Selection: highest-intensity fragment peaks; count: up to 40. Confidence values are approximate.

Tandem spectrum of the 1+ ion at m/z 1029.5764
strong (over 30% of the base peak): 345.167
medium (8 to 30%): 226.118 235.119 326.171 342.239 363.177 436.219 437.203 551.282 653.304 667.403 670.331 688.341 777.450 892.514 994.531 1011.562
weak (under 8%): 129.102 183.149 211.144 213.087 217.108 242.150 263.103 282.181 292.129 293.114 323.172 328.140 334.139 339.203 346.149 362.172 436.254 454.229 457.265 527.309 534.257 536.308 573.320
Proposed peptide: HPQPIDPLL (near certain)
Modifications: none
Bonds covered: 5 of 8
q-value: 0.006
Protein: Cullin-associated NEDD8-dissociated protein 1 (CAND1, Q86VP6)
Protein positions: 996-1004
Taxon: Homo sapiens
Order taken from the database: P4-I5, P7-L9
Fragment ions:
342.24	y3
457.27	y4
667.40	y6
892.51	y8
235.12	b2
363.18	b3
573.32	b5
688.34	b6
777.45	y7-H2O
670.33	b6-H2O
1011.56	precursor-H2O
323.17	internal PQP
326.17	internal PID
339.20	internal QPI
436.25	internal PQPI
454.23	internal QPID
536.31	internal PIDPL
551.28	internal PQPID

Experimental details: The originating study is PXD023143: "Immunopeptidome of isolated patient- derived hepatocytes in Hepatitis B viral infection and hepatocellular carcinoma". Taxonomy: Homo sapiens. Sample details: extract: HLA-I bound peptides (immunoprecipitation). No protease was added before measurement. Which instrument and fragmentation? Orbitrap Fusion Lumos and HCD.